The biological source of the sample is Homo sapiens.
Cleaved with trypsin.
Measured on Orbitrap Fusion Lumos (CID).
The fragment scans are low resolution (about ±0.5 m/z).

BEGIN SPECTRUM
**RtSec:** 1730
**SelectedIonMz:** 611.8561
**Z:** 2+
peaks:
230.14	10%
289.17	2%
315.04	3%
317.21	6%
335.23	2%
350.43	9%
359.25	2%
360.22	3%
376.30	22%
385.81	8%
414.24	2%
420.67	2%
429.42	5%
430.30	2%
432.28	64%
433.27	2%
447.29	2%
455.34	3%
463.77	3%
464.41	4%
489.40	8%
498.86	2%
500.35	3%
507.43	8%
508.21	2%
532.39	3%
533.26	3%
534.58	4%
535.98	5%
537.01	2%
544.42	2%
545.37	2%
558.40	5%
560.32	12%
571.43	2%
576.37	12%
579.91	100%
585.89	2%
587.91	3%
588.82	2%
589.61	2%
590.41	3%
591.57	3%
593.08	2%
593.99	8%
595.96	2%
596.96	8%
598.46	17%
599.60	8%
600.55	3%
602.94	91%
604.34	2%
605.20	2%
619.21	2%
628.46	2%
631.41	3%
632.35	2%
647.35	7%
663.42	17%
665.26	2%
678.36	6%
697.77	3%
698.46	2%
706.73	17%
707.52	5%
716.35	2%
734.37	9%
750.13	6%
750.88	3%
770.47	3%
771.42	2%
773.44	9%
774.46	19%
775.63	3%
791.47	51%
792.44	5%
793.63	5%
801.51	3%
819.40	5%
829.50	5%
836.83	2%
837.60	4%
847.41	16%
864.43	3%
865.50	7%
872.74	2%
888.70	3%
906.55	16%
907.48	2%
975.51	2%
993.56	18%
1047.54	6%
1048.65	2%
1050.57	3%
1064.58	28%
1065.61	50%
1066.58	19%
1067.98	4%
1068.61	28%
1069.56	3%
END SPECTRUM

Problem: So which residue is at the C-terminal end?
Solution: The residue is lysine (K).

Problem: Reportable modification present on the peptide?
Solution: Yes, it bears a TMT 6/10/11-plex tag on the N-terminus and a TMT 6/10/11-plex tag on K7.

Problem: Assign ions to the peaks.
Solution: y1+ +K(+229.16) 376.30, y2+ +L 489.40, y3+ +S 576.37, y4+ +S 663.42, y5+ +Q 791.47, y6+ +D 906.55, b1+ +(+229.16)-S 317.21, b2+ +D 432.28, b3+ +Q 560.32, b4+ +S 647.35, b5+ +S 734.37, b6+ +L 847.41, y3-H2O+ 558.40, y5-H2O+ 773.44, y5-NH3+ 774.46, b5-H2O+ 716.35, b6-H2O+ 829.50, a1+ 289.17, a3+ 532.39, precursor-H2O++ 602.94, b2+ isotope 433.27, y5-NH3+ isotope 775.63, y5+ isotope 792.44, y6+ isotope 907.48

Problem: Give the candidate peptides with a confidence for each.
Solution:
#1 (+229.16)-SDQSSLK(+229.16) (0.99)

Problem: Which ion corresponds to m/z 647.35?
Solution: At m/z 647.35: b4+, corresponding to the first 4 residues (SDQS), charge 1+.

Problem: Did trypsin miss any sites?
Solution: Missed sites: 0.